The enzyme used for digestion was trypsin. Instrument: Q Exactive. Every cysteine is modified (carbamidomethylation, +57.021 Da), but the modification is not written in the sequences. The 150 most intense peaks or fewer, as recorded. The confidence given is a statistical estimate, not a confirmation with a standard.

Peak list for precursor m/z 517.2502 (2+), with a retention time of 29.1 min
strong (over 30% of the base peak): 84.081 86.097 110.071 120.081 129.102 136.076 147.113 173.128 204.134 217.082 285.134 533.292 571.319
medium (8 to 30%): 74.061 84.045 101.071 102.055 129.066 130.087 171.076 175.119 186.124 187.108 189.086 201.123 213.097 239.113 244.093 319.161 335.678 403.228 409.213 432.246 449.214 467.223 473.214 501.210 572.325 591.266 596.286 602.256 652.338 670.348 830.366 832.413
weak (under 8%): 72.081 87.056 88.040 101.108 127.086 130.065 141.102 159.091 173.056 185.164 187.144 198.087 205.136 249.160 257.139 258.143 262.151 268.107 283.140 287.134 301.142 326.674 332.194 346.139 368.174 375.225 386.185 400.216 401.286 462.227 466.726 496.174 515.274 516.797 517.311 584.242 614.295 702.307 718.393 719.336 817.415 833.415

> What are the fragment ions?
y1 at 147.11; y2 at 204.13; y3 at 319.16; y4 at 432.25; y5 at 533.29; y6 at 670.35; y6++ at 335.68; y7 at 817.42; y7++ at 409.21; y8++ at 466.73; b2 at 217.08; b4 at 501.21; b5 at 602.26; b7 at 830.37; y1-H2O at 129.10; y1-NH3 at 130.09; y2-H2O at 186.12; y2-NH3 at 187.11; y5-H2O++ at 258.14; y6-H2O at 652.34; y6-H2O++ at 326.67; b3-H2O at 346.14; b5-H2O at 584.24; a1 at 74.06; a2 at 189.09; a4 at 473.21; int. DG at 173.06; int. HT at 239.11; int. FH-CO at 257.14; int. FH at 285.13; int. FHT-H2O at 368.17; int. FHT at 386.19; int. HTLD at 467.22; immonium K-NH3 at 84.08; immonium L/I at 86.10; immonium D at 88.04; immonium K at 101.11; immonium H at 110.07; immonium F at 120.08; y2 13C at 205.14

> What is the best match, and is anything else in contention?
TDFHTLDGK
Conf.: 0.99
Close rivals: n/a

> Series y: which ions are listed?
y1, y2, y3, y4, y5, y6, y7 and y8.

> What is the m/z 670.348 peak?
m/z 670.348 is assigned as y6, that is, the last 6 residues (HTLDGK), charge 1+.

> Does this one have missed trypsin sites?
No missed cleavages.

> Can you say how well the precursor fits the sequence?
The computed m/z is 517.2511; the error is therefore -1.7 ppm.